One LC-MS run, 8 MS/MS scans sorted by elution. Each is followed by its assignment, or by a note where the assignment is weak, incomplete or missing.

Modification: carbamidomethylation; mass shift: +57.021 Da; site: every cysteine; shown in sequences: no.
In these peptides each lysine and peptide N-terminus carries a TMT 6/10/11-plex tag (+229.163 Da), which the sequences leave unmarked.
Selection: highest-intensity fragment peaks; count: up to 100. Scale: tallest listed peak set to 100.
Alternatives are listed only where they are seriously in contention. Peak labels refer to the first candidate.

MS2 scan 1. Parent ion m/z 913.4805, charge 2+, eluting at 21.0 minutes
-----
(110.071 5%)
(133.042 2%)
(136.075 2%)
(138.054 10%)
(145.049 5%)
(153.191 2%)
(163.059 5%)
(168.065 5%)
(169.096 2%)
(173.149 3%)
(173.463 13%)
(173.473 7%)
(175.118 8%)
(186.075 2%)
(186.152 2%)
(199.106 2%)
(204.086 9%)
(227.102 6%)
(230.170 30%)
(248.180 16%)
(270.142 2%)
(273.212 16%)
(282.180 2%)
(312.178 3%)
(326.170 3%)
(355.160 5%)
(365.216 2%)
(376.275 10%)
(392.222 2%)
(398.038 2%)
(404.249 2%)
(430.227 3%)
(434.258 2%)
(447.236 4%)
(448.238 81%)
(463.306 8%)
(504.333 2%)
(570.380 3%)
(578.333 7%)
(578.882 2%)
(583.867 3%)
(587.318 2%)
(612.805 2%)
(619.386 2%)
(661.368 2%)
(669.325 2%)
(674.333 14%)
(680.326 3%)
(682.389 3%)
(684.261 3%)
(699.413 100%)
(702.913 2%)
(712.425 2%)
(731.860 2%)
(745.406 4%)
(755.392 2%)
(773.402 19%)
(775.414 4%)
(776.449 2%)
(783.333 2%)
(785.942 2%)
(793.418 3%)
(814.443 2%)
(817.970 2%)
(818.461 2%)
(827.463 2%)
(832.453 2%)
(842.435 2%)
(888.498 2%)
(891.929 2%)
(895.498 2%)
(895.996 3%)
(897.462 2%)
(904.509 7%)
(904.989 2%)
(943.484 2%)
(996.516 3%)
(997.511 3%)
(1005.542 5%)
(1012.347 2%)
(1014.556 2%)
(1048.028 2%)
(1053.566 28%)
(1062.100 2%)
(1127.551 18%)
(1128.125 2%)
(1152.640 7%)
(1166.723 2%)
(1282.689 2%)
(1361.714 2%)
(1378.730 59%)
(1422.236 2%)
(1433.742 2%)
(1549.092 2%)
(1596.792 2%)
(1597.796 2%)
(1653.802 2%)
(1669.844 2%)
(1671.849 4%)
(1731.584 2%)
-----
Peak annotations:
169.10 int PA
175.12 y1
199.11 int PE-CO
227.10 int PE
230.17 cleaved tag
282.18 int PAL
326.17 int PEV
355.16 int PAAD
448.24 b1
674.33 b3
682.39 y7-NH3
699.41 y7
745.41 a4
755.39 b4-H2O
773.40 b4
814.44 y8
1053.57 y11
1127.55 b8
1152.64 y12
1361.71 y14-NH3
1378.73 y14
Putative IDs:
- W(diox)PEVPAADPALTAAR (confidence 40%)
- something unlisted (confidence 60%)

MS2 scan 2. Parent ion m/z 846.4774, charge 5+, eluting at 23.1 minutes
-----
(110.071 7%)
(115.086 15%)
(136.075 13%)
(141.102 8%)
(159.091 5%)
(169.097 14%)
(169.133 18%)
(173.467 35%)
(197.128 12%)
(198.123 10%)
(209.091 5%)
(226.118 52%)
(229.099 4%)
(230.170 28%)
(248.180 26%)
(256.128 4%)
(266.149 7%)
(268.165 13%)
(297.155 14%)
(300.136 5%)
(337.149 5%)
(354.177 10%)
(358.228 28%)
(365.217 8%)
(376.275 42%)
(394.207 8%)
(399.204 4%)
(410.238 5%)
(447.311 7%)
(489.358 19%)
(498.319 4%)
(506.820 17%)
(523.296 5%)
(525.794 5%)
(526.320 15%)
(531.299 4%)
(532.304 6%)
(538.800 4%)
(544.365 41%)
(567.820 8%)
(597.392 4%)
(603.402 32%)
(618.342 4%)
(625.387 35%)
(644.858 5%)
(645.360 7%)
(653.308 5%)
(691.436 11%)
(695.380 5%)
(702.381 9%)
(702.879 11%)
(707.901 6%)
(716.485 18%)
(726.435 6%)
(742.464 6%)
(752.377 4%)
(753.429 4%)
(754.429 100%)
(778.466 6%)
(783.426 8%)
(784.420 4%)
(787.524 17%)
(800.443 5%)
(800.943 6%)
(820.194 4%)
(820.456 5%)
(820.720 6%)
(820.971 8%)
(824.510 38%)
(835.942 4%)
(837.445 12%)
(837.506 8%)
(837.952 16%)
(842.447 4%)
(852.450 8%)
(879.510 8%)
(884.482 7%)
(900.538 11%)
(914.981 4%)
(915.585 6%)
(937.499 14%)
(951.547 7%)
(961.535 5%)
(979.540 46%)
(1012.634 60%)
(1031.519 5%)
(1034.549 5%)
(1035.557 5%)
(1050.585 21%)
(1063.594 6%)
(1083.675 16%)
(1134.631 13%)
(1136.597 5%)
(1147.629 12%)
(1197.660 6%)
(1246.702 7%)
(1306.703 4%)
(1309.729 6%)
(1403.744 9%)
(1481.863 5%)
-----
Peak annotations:
110.07 immonium H
230.17 cleaved tag
266.15 int PAP
268.17 int PAV
297.16 int QPA
300.14 int PMA
354.18 int PQQ
358.23 b1
365.22 int PAPV
376.28 y1
394.21 int PQPA
399.20 int PMAV
410.24 int PQAL
489.36 y2
498.32 a3
506.82 y7 2+
526.32 b3
597.39 a4
603.40 y3
625.39 b4
653.31 int PQQPMA
716.49 y4
726.44 a5
754.43 b5
787.52 y5
915.59 y6
951.55 a7
961.54 b7-H2O
979.54 b7
1012.63 y7
1083.68 y8
1147.63 b9
1309.73 b23 2+
1481.86 y12
Putative IDs:
- QPAVEPQPAPVPVAPAVHHQIPQQPMAVAPQALNLK as its M+1 isotope (confidence 80%)
- QPAVEPQPAPVPVAPAVHHQ(deam)IPQQPMAVAPQALNLK (confidence 5%)
- something unlisted (confidence 15%)

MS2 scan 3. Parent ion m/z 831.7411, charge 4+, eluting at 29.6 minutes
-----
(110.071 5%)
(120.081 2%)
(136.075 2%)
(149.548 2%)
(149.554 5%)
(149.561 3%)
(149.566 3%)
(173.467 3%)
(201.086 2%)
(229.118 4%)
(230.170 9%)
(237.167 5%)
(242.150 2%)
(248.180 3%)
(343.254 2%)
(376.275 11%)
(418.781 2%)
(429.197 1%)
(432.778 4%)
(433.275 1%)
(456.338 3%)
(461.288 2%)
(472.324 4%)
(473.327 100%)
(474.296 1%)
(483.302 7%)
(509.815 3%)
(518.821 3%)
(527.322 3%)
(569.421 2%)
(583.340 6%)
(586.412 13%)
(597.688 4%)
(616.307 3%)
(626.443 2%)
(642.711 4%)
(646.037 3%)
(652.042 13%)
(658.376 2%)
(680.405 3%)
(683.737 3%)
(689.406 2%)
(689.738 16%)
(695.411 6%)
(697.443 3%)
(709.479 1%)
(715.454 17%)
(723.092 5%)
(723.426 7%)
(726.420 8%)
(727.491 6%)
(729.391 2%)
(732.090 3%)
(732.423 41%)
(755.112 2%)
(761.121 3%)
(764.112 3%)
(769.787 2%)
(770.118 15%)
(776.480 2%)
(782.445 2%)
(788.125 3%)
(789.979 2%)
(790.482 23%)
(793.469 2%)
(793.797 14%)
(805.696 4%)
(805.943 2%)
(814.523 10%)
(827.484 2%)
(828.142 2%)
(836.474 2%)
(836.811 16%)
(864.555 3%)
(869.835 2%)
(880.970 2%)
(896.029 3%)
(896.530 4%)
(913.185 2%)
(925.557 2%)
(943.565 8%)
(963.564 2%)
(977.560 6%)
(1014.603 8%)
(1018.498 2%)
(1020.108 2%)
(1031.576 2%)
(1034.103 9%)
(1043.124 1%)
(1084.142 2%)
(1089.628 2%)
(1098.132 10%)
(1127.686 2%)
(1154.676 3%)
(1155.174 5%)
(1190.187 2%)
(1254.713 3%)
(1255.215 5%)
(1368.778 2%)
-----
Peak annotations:
110.07 immonium H
136.08 immonium Y
201.09 int AE
229.12 int EV
230.17 cleaved tag
237.17 y2 2+
242.15 int LQ
343.25 b1
376.28 y1
429.20 int AEVE
432.78 b6 2+
456.34 b2
473.33 y2
474.30 b7-H2O 2+
483.30 b7 2+
509.82 b8-H2O 2+
518.82 b8 2+
527.32 b11 3+
569.42 b3
583.34 b9 2+
586.41 y3
597.69 b13 3+
616.31 int PNYLQ
626.44 b4
652.04 b14 3+
689.74 b15 3+
697.44 y4-H2O
709.48 b5-H2O
715.45 y4
727.49 b5
729.39 int PNYLQI
732.42 b16 3+
770.12 b17 3+
790.48 b11 2+
793.80 b18 3+
814.52 y5
836.81 b19 3+
864.56 b6
869.84 b20 3+
896.03 b13 2+
896.53 b13 2+ isotope
925.56 y6-H2O
943.57 y6
977.56 b14 2+
1014.60 y7
1034.10 b15 2+
1089.63 b16-NH3 2+
1098.13 b16 2+
1127.69 y8
1154.68 b17 2+
1155.17 b17 2+ isotope
1190.19 b18 2+
1254.71 b19 2+
1255.22 b19 2+ isotope
1368.78 b21 2+
Putative IDs:
- LLIGTHTAEGKPNYLQIAEVEIPK as its M+2 isotope (confidence 99%)
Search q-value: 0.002
Residues the ladder does not order: G10-K11, P12-N13

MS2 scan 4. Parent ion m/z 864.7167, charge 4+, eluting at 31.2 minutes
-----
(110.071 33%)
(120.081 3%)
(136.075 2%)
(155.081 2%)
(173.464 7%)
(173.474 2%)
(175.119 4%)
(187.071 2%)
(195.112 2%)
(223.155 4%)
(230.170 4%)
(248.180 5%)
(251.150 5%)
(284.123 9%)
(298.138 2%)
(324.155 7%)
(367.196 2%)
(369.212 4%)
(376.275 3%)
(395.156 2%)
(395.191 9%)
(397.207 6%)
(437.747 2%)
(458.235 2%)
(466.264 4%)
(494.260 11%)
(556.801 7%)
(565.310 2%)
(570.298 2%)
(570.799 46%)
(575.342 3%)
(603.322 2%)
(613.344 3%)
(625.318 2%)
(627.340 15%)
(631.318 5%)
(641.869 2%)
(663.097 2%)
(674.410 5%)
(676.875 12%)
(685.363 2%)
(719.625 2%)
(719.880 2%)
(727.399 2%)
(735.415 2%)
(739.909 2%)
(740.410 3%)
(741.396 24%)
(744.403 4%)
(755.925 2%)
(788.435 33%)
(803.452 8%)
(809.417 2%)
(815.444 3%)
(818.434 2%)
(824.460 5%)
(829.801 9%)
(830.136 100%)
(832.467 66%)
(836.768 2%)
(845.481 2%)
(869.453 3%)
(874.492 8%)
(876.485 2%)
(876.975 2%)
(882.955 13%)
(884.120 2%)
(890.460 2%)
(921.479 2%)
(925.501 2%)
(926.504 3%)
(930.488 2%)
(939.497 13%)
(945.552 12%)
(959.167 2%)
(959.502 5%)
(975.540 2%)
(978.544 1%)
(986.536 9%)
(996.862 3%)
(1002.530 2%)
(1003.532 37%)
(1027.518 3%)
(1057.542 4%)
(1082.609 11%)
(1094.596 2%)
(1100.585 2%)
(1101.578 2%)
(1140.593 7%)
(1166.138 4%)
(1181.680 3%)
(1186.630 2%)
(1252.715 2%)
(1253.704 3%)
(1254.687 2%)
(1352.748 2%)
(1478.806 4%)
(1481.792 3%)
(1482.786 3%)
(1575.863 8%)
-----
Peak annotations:
110.07 immonium H
136.08 immonium Y
155.08 int PG
175.12 y1
187.07 int GE
195.11 int PP
223.16 int HI-CO
230.17 cleaved tag
251.15 int HI
284.12 int EPG
298.14 int PEA
324.16 int PPE
395.19 int PPEA
397.21 int PGEI
494.26 int PGEIP
565.31 y4
570.80 b8 2+
575.34 b3
627.34 b9 2+
631.32 int PPEAVH
674.41 b4
676.88 b10 2+
735.42 y6
739.91 y13 2+
740.41 y13 2+ isotope
741.40 b11 2+
788.44 y14 2+
803.45 b5
815.44 y7-NH3
818.43 b13 2+
832.47 y7
836.77 b21 3+
874.49 b6
882.96 b14 2+
930.49 b15-H2O 2+
939.50 b15 2+
945.55 y8
975.54 a7
986.54 y18 2+
1003.53 b7
1082.61 y9
1100.59 y20 2+
1140.59 b8
1181.68 y10
1252.72 y11
1352.75 b10
1478.81 y13
1481.79 b11
1482.79 b11 isotope
1575.86 y14
Putative IDs:
- MTIVEAEHIVEPGEIPPEAVHLPGIYVQR as its M+3 isotope (confidence 99%)
Residues the ladder does not order: M1-I3, P12-G13, P17-E18, G24-I25, Y26-Q28

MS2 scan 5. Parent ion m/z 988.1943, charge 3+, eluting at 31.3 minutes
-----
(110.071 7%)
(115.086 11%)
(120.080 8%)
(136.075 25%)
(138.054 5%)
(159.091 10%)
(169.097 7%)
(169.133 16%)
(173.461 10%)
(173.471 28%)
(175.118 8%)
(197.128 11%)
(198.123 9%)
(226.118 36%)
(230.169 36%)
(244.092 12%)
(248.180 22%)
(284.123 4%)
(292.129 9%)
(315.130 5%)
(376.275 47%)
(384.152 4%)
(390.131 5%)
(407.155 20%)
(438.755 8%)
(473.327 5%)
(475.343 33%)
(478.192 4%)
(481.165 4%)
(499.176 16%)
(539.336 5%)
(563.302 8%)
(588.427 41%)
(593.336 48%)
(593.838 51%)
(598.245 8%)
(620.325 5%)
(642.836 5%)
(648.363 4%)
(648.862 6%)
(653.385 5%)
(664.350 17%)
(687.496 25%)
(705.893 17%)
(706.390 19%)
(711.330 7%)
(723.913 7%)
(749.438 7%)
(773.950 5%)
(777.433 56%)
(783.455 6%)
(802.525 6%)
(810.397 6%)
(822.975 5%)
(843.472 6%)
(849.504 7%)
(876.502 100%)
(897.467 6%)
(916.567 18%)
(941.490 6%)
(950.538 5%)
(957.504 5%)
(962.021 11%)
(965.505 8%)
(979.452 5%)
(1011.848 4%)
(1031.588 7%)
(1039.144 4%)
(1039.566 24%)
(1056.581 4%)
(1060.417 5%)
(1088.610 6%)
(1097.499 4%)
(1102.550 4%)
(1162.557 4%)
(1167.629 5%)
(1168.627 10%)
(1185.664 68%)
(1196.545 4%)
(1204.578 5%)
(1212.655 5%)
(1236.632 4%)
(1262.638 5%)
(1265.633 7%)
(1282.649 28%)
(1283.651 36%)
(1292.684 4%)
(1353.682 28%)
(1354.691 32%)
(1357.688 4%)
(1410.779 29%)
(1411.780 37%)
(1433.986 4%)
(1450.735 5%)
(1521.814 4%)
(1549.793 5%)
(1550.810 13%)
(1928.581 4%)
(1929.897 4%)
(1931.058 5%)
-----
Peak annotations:
120.08 immonium F
136.08 immonium Y
169.10 int AP
169.13 int PV-CO
197.13 int PV
198.12 int PQ-CO
226.12 int PQ
230.17 cleaved tag
244.09 int QD
284.12 int DAP
292.13 int YQ
315.13 int QDA
376.28 y1
384.15 int PGDN
407.16 int YQD
475.34 y2
478.19 int YQDA
499.18 int PGDND
563.30 b3
588.43 y3
593.34 y9 2+
593.84 y9 2+ isotope
598.25 int PGDNDV
648.36 y10-H2O 2+
648.86 y10-H2O 2+ isotope
664.35 b4
687.50 y4
705.89 y11 2+
706.39 y11 2+ isotope
749.44 a5
777.43 b5
802.53 y5
876.50 b6
916.57 y6
1031.59 y7
1039.57 b7
1088.61 y8
1167.63 b8
1168.63 b8 isotope
1185.66 y9
1265.63 b9-NH3
1282.65 b9
1283.65 b9 isotope
1353.68 b10
1354.69 b10 isotope
1410.78 y11
1411.78 y11 isotope
1450.74 b11
1521.81 a12
1549.79 b12
Putative IDs:
- GFETLVYQDAPVPQPGDNDVLVK as its M+3 isotope (confidence 60%)
- GFETLVYQDAPVPQ(deam)PGDNDVLVK as its M+2 isotope (confidence 30%)

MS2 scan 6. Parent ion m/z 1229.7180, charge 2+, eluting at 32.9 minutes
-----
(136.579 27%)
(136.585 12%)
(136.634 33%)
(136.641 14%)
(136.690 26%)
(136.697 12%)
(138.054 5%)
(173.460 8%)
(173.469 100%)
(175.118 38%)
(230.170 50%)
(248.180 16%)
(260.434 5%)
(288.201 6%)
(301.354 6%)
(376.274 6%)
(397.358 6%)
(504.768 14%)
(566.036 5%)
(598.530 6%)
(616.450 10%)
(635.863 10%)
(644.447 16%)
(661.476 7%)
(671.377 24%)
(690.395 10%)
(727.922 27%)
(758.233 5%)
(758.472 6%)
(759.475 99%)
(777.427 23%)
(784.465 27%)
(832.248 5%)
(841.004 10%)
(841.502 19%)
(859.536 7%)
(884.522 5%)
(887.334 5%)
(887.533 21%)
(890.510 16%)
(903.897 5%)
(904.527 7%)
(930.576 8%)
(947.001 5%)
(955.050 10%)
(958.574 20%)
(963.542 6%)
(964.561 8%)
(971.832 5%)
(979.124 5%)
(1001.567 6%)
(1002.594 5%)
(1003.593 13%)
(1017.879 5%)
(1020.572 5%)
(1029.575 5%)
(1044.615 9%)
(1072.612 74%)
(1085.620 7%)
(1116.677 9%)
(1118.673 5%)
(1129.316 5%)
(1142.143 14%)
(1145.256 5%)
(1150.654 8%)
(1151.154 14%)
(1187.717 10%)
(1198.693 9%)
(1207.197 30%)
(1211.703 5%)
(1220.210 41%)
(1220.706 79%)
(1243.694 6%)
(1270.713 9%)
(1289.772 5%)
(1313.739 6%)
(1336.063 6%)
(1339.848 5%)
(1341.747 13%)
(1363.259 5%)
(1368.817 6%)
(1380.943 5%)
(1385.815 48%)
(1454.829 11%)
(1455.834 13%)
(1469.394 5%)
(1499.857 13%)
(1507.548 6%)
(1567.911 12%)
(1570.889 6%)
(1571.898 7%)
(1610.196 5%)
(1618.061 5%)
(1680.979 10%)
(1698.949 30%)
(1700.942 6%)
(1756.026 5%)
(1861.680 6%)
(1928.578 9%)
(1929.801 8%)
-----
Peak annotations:
175.12 y1
230.17 cleaved tag
288.20 y2
616.45 a2
644.45 b2
671.38 b9 2+
690.40 y6
727.92 b10 2+
759.48 b3
777.43 y7
784.47 b11 2+
841.00 b12 2+
841.50 b12 2+ isotope
859.54 a4
884.52 b13 2+
887.53 b4
890.51 y8
930.58 a5
958.57 b5
1003.59 y9
1044.62 a6
1072.61 b6
1085.62 b17 2+
1116.68 y10
1187.72 y11
1220.21 precursor-H2O 2+
1220.71 precursor-NH3 2+
1270.71 b8
1341.75 b9
1385.82 y13
1454.83 b10
1455.83 b10 isotope
1499.86 y14
1567.91 b11
1570.89 y15
1571.90 y15 isotope
1698.95 y16
Putative IDs:
- GKDQANPTALLLSGTMLLR as its M+1 isotope (confidence 99%)
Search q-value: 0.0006
Residues the ladder does not order: G1-K2, P7-T8, G14-L17

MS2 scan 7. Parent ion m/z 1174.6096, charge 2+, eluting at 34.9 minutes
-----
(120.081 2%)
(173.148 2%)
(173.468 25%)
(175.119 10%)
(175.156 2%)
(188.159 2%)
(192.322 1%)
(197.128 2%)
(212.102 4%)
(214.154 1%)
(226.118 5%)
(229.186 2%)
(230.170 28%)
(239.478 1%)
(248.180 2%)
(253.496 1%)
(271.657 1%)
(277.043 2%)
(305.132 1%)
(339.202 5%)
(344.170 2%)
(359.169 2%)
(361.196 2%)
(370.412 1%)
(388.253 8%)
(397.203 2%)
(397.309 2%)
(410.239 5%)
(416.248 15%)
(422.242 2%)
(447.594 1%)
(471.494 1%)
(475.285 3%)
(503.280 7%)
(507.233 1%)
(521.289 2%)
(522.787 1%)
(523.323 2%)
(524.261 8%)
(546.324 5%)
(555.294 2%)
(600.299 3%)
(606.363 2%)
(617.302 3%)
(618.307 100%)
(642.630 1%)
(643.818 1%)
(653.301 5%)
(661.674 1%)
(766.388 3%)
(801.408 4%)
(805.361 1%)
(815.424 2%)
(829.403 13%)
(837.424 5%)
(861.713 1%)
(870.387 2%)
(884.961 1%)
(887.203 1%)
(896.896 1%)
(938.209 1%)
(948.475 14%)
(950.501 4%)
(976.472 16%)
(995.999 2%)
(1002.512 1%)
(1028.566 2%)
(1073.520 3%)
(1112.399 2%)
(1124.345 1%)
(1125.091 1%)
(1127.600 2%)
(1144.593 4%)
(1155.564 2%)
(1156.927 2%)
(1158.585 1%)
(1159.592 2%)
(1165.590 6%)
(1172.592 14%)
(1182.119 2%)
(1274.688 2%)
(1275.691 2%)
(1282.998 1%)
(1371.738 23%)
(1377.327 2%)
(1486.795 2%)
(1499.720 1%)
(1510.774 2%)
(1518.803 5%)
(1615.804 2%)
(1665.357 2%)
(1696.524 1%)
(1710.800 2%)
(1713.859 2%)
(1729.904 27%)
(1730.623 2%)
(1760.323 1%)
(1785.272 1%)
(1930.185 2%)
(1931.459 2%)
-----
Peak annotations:
120.08 immonium F
175.12 y1
197.13 int PV
212.10 int PN
226.12 int PQ
230.17 cleaved tag
339.20 int PQI
344.17 y2-NH3
359.17 int PNF
361.20 y2
388.25 a1
410.24 int PQIA
416.25 b1
422.24 int PVPQ
475.29 a2
503.28 b2
507.23 y3-NH3
523.32 int PQIAI
524.26 y3
555.29 int PNFPV
600.30 b3-H2O
606.36 int PVPQIA
618.31 b3
653.30 y4
766.39 y5
801.41 a5
829.40 b5
837.42 y6
948.48 a6
950.50 y7
976.47 b6
1073.52 b7
1144.59 a8
1155.56 b8-NH3
1158.59 y9-NH3
1159.59 y9-NH3 isotope
1165.59 precursor-NH3 2+
1172.59 b8
1274.69 y10
1275.69 y10 isotope
1371.74 y11
1510.77 b11
1518.80 y12
1729.90 y14
Putative IDs:
- WSDPNFPVPQIAIEYWR as its M+1 isotope (confidence 99%)
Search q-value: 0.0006
Residues the ladder does not order: P4-N5, P9-Q10

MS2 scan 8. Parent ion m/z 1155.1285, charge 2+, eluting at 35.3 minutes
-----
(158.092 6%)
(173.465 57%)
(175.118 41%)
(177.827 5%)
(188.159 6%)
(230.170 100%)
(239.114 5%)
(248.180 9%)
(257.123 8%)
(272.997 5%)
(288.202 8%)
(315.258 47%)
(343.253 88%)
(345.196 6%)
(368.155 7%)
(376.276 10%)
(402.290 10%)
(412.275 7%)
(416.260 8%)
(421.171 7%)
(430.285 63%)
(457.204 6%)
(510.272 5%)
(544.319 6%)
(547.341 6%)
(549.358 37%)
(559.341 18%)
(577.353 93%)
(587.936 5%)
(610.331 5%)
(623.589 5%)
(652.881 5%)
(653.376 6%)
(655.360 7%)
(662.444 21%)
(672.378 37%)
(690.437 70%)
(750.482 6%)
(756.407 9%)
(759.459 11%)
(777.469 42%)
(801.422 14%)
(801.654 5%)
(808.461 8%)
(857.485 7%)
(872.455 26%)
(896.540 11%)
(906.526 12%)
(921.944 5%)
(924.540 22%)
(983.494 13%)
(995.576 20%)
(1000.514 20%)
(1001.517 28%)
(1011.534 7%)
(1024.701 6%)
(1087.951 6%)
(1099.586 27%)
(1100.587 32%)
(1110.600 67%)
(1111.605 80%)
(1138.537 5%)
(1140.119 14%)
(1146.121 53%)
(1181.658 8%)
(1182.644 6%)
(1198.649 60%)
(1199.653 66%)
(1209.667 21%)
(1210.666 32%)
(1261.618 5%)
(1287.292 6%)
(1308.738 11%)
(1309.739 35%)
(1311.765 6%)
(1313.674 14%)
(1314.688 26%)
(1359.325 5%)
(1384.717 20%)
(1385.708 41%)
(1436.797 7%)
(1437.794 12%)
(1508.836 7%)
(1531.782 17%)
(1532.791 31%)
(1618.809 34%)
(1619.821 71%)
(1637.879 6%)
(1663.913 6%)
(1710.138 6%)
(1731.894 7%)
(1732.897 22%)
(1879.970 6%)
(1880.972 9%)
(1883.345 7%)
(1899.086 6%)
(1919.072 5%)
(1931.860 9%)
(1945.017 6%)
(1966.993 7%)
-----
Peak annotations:
158.09 y1-NH3
175.12 y1
230.17 cleaved tag
257.12 int QQ
288.20 y2
315.26 a1
343.25 b1
402.29 a2
412.28 b2-H2O
416.26 y3
421.17 int SFAD
430.29 b2
457.20 int QAEQ
544.32 y4
549.36 a3
559.34 b3-H2O
577.35 b3
662.44 a4
672.38 y5
690.44 b4
759.46 b5-H2O
777.47 b5
801.42 y6
872.46 y7
896.54 a6
906.53 b6-H2O
924.54 b6
983.49 y17 2+
995.58 b7
1000.51 y8
1001.52 y8 isotope
1099.59 y9
1100.59 y9 isotope
1110.60 b8
1111.61 b8 isotope
1146.12 precursor-NH3 2+
1198.65 y10
1199.65 y10 isotope
1209.67 b9
1210.67 b9 isotope
1308.74 b10
1309.74 b10 isotope
1313.67 y11
1314.69 y11 isotope
1384.72 y12
1385.71 y12 isotope
1436.80 b11
1437.79 b11 isotope
1531.78 y13
1532.79 y13 isotope
1618.81 y14
1619.82 y14 isotope
1731.89 y15
1732.90 y15 isotope
Putative IDs:
- LSFISFADVVQAEQQQLR as its M+1 isotope (confidence 99%)
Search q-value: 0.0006
Residues the ladder does not order: none

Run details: Source species: Thermochaetoides thermophila. Recorded for this sample: strain: CGMCC 3.17990; material: mycelium; medium: CCM medium; time: 3 days growth; temperature: 30, 50 and 55 °C mixed in one TMT set; fraction: 16. Enzyme used for proteolysis: trypsin. Fragmentation by HCD; spectra measured on Q Exactive Plus.